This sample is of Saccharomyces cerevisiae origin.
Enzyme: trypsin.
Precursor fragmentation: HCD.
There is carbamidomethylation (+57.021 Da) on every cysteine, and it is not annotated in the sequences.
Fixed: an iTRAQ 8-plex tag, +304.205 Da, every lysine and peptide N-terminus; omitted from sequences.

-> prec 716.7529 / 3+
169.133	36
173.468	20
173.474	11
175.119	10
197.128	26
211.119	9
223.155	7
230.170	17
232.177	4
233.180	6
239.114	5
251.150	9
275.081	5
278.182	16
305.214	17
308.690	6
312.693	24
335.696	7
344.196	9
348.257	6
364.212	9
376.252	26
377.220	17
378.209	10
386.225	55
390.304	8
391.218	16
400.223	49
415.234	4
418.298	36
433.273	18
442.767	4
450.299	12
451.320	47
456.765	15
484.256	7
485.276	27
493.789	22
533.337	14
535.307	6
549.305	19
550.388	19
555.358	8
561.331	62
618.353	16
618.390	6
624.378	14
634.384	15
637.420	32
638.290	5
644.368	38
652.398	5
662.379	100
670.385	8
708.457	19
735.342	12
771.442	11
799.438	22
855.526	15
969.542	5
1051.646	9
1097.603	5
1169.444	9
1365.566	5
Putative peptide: AGQTHLGQPVFASVK [99%]
Modified residues: only the fixed ones | Formula: C83[13C]14H158N26[15N]2O26 | Calculated mass: 2147.2312 Da | Precursor error: +2.6 ppm | Matched intensity: 64% | Protein: Succinate--CoA ligase [ADP-forming] subunit alpha, mitochondrial (LSC1, P53598) | Position in protein: 72-86 | Measured neutral mass: 2147.237 Da | Residues whose order the peaks leave open: P9-V10
Annotated peaks: y1 at 451.320; y2 at 550.388; y3 at 637.420; y4 at 708.457; y5 at 855.526; y7 at 1051.646; b1 at 376.252; b2 at 433.273; b3 at 561.331; b4 at 662.379; b5 at 799.438; b5²⁺ at 400.223; b6²⁺ at 456.765; b7 at 969.542; b7²⁺ at 485.276; b8 at 1097.603; b8²⁺ at 549.305; b4-H2O at 644.368; b5-H2O²⁺ at 391.218; a1 at 348.257; a3 at 533.337; a4 at 634.384; a5 at 771.442; int PV-CO at 169.133; int PV at 197.128; int TH-CO at 211.119; int HL-CO at 223.155; int TH at 239.114; int HL at 251.150; int PVF at 344.196; int PVFA at 415.234; intact tag at 305.214